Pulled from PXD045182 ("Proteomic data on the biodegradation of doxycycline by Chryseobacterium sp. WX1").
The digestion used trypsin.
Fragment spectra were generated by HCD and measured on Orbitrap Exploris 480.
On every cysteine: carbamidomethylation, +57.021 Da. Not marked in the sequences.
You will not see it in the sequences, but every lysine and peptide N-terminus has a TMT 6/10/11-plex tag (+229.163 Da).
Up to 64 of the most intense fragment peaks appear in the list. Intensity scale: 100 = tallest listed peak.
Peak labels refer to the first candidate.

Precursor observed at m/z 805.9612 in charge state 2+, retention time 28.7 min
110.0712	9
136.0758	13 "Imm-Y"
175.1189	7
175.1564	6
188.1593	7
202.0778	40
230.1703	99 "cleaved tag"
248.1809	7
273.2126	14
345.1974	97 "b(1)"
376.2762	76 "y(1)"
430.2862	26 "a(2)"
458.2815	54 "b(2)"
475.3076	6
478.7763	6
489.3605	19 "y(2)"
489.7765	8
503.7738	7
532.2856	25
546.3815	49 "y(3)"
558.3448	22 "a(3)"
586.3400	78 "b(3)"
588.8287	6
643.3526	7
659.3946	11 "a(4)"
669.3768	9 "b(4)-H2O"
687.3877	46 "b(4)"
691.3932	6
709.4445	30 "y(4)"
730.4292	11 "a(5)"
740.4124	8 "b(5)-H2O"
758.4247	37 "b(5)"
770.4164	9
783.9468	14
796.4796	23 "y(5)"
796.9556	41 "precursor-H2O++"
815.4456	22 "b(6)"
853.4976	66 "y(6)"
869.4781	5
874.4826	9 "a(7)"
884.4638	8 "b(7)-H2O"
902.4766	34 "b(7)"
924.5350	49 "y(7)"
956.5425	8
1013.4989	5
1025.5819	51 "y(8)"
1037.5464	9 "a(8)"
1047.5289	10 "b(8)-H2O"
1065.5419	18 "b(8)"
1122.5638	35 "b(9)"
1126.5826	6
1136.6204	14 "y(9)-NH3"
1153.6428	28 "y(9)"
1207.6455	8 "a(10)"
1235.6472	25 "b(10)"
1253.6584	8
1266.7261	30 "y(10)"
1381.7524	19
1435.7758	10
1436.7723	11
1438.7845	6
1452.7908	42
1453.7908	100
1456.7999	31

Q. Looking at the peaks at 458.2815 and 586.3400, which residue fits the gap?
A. Between the peaks lies a gap of 128.0585, matching glutamine (Q), for which the residue mass is 128.0586.

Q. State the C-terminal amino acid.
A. That is lysine (K).

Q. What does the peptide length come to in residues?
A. 11 amino acid residues.

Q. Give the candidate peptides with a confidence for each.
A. DLQTAGSYGLK [99%]

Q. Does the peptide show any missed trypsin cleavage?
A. No missed cleavages.

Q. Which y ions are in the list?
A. y1, y2, y3, y4, y5, y6, y7, y8, y9 and y10.

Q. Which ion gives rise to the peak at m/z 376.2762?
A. m/z 376.2762, ion y(1), the last residue (K), charge 1+.

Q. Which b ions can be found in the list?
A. b1, b2, b3, b4, b5, b6, b7, b8, b9 and b10.